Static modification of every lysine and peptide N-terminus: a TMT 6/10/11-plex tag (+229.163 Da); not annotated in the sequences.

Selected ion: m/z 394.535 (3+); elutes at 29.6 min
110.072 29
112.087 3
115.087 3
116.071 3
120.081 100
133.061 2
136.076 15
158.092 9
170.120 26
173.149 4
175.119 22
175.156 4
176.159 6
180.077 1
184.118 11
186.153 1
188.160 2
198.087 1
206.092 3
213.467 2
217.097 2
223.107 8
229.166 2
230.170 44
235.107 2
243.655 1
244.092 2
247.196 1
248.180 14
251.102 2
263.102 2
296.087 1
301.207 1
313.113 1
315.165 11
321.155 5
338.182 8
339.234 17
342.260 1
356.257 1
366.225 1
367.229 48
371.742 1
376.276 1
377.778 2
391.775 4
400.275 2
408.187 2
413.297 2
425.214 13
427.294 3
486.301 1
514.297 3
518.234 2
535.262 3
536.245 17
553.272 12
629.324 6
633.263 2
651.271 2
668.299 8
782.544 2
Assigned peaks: 175.12 [y1]; 338.18 [y2]; 425.21 [y3]; 553.27 [y4]; 668.30 [y5]; 408.19 [y6 2+]; 367.23 [b1]; 184.12 [b1 2+]; 514.30 [b2]; 629.32 [b3]; 315.17 [b3 2+]; 158.09 [y1-NH3]; 321.16 [y2-NH3]; 535.26 [y4-H2O]; 536.25 [y4-NH3]; 651.27 [y5-NH3]; 339.23 [a1]; 486.30 [a2]; 223.11 [SY-CO internal]; 235.11 [FD-CO internal]; 244.09 [DQ internal]; 251.10 [SY internal]; 263.10 [FD internal]; 110.07 [imm. H]; 112.09 [imm. R-NH3]; 120.08 [imm. F]; 136.08 [imm. Y]; 230.17 [intact tag]
ID: HFDQSYR (0.99)
Modifications: only the fixed ones | Monoisotopic mass: 1180.5828 Da | Intensity explained: 79% | Backbone bonds with an ion: 6 of 6 | Organism: Equus caballus | Observed mass: 1180.583 Da | Stretches of unproven order: none

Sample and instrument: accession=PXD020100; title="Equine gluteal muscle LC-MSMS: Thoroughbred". The sample originates from Equus caballus. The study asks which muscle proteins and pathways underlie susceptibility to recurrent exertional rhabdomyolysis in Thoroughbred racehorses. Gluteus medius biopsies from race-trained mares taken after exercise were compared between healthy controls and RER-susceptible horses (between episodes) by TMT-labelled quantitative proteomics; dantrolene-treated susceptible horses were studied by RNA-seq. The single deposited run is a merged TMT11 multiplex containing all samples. Snap-frozen gluteus medius lysed in RIPA with protease inhibitors, FASP trypsin digestion, TMT11 labelling, fractionation, 125 min PepMap RSLC nanoLC, Q Exactive HF-X, top-20 HCD (120k MS1, 45k MS2). Sample conditions: strain: Thoroughbred; material: gluteus medius muscle; mixed groups: 5 RER-susceptible and 5 control horses in one TMT11 multiplex. Enzyme used for proteolysis: trypsin.